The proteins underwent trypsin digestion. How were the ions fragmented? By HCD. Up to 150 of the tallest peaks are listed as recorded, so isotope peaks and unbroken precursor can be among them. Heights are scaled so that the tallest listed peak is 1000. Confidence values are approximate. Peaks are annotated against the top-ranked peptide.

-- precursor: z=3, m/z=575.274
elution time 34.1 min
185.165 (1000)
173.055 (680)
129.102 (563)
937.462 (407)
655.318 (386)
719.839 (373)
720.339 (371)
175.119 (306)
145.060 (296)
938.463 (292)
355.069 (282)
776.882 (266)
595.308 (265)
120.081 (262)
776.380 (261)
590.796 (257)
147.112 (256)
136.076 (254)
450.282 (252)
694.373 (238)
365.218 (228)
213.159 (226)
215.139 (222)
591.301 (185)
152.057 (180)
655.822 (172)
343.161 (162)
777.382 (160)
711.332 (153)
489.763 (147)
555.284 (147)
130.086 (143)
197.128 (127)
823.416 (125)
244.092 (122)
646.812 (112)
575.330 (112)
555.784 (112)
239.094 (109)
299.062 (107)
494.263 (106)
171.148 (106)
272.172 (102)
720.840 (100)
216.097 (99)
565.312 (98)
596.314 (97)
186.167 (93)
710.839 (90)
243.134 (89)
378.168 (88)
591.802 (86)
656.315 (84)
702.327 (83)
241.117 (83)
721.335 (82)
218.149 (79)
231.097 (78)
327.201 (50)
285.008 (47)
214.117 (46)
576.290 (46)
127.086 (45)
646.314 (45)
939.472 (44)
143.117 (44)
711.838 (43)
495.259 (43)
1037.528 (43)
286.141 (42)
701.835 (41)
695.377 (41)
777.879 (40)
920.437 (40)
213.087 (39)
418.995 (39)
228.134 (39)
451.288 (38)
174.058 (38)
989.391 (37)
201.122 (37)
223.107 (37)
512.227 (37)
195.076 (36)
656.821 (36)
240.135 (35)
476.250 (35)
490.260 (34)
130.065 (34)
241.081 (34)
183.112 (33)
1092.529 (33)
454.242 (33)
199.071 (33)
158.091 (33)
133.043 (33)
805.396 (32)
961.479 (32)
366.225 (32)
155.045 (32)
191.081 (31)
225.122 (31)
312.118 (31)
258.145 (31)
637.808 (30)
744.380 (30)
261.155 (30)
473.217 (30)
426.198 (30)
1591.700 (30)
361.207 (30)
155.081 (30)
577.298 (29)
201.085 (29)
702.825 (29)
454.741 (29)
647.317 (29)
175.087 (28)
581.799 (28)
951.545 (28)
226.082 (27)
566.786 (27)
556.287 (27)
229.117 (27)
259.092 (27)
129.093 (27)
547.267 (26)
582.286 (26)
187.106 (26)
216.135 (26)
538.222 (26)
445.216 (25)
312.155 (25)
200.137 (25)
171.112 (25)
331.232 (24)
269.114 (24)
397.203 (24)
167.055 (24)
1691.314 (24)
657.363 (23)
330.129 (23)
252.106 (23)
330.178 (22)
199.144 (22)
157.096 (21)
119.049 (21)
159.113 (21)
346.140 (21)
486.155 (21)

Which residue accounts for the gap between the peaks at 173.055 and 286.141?
A gap of 113.086 fits leucine or isoleucine (L/I), residue mass 113.084.

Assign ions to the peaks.
120.081 -> immonium F, 145.060 -> a1, 158.091 -> y1-NH3, 173.055 -> b1, 174.058 -> b1 isotope, 175.119 -> y1, 258.145 -> a2, 286.141 -> b2, 312.118 -> int. EEA-H2O, 330.129 -> int. EEA, 361.207 -> y5++, 450.282 -> y3, 451.288 -> y3 isotope, 454.242 -> y7++, 454.741 -> y7++ isotope, 489.763 -> y8++, 555.284 -> y9++, 555.784 -> y9++ isotope, 556.287 -> y9++ 2nd isotope, 565.312 -> y4, 581.799 -> y10-H2O++, 582.286 -> y10-NH3++, 590.796 -> y10++, 591.301 -> y10++ isotope, 591.802 -> y10++ 2nd isotope, 646.314 -> y11-H2O++, 646.812 -> y11-NH3++, 647.317 -> y11-NH3++ isotope, 655.318 -> y11++, 655.822 -> y11++ isotope, 710.839 -> y12-H2O++, 711.332 -> y12-NH3++, 711.838 -> y12-NH3++ isotope, 719.839 -> y12++, 720.339 -> y12++ isotope, 720.840 -> y12++ 2nd isotope, 721.335 -> y12++ 3rd isotope, 776.380 -> y13++, 776.882 -> y13++ isotope, 777.382 -> y13++ 2nd isotope, 777.879 -> y13++ 3rd isotope, 961.479 -> y8-NH3, 1092.529 -> y9-NH3

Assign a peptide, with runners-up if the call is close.
[+43.0058]-ELEEAMAGERDKFR
Match probability: 0.99